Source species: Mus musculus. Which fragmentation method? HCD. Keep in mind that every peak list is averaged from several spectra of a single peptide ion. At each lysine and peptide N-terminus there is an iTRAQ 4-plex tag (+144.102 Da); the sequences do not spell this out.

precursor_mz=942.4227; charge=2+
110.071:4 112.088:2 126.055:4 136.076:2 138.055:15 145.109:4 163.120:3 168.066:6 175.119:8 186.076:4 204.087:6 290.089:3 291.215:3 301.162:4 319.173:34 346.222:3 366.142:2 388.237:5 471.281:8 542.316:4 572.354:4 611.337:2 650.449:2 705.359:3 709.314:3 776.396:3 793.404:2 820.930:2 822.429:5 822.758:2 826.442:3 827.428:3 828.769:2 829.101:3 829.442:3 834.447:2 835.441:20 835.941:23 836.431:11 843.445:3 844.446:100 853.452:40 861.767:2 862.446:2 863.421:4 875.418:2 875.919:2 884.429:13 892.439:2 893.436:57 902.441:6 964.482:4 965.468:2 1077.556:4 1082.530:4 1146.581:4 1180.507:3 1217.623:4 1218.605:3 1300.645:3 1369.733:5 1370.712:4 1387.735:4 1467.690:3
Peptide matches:
  S[Phospho]RTAS[Phospho]LTSAASIDGSR 55%
  SRT[Phospho]AS[Phospho]LTSAASIDGSR 45%
Same sequence; the site is what is uncertain.
Source protein: Protein NDRG2 (Ndrg2, Q9QYG0)
Ion assignments for the leading candidate:
112.088: R-NH3 immonium
145.109: whole tag
175.119: y1
301.162: y3-H2O
319.173: y3
471.281: b3-H3PO4
542.316: b4-H3PO4
705.359: y7
709.314: b5-H3PO4
776.396: y8
863.421: y9
893.436: p-H3PO4++
964.482: y10
1077.556: y11
1146.581: y12-H3PO4
1217.623: y13-H3PO4
1467.690: b13-H3PO4